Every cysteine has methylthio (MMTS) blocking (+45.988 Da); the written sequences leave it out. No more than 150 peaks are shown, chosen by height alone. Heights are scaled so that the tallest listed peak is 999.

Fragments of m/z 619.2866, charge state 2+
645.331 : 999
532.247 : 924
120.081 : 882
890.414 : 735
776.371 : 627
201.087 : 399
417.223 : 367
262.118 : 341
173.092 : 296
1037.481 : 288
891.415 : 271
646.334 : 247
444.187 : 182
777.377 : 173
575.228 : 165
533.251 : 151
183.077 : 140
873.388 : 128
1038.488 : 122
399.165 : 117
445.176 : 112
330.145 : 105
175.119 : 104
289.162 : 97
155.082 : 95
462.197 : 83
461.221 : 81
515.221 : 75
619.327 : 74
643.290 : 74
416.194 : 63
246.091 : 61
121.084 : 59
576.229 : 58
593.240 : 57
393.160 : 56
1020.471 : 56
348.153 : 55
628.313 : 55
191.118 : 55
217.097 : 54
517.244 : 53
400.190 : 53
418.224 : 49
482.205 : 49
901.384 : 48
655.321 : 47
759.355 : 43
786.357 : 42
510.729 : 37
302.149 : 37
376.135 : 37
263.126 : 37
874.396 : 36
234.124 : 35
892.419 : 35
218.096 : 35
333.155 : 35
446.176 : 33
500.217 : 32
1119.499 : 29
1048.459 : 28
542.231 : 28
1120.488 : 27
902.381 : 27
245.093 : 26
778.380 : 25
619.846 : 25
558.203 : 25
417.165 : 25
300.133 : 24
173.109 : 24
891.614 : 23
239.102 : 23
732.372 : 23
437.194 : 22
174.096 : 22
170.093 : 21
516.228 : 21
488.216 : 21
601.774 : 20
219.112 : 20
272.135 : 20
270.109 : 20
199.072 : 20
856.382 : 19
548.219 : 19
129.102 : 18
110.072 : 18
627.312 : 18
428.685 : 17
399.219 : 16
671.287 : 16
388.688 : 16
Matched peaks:
m/z 645.331: y5
m/z 532.247: y4
m/z 120.081: imm(F)
m/z 890.414: y7
m/z 776.371: y6
m/z 201.087: b2
m/z 417.223: y3
m/z 262.118: int FN
m/z 173.092: a2
m/z 1037.481: y8
m/z 891.415: y7 isotope
m/z 646.334: y5 isotope
m/z 444.187: b4-H2O
m/z 777.377: y6 isotope
m/z 575.228: b5-H2O
m/z 533.251: y4 isotope
m/z 183.077: b2-H2O
m/z 873.388: y7-NH3
m/z 1038.488: y8 isotope
m/z 445.176: b4-NH3
m/z 330.145: b3-H2O
m/z 175.119: y1
m/z 289.162: y2
m/z 462.197: b4
m/z 515.221: y4-NH3
m/z 246.091: int NM
m/z 121.084: imm(F) isotope
m/z 576.229: b5-H2O isotope
m/z 593.240: b5
m/z 393.160: int FNM
m/z 348.153: b3
m/z 191.118: int AF-CO
m/z 400.190: y3-NH3
m/z 418.224: y3 isotope
m/z 510.729: y8-NH3++
m/z 874.396: y7-NH3 isotope
m/z 234.124: int FN-CO
m/z 892.419: y7 2nd isotope
m/z 218.096: int NM-CO
m/z 333.155: int AFN
m/z 446.176: b4-NH3 isotope
m/z 778.380: y6 2nd isotope
m/z 437.194: y7-NH3++
m/z 174.096: a2 isotope
m/z 516.228: y4-NH3 isotope
m/z 488.216: int MIDQ
m/z 219.112: int AF
m/z 272.135: y2-NH3
m/z 388.688: y6++
Peptide call: EAFNMIDQNR
Match confidence: almost certain
Mods: none | Error: +2.4 ppm | Matched intensity: 84% | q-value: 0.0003 | Measured neutral mass: 1236.559 Da | Order not fixed by the main ion series: E1-A2

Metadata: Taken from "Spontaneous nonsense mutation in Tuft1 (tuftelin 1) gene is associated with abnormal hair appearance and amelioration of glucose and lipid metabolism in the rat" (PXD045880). The biological source of the sample is Rattus norvegicus. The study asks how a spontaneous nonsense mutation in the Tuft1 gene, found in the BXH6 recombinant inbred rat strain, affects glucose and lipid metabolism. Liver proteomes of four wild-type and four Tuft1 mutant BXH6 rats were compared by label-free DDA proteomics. Proteins were digested with trypsin. Precursors were fragmented using HCD; instrument: Orbitrap Exploris 480.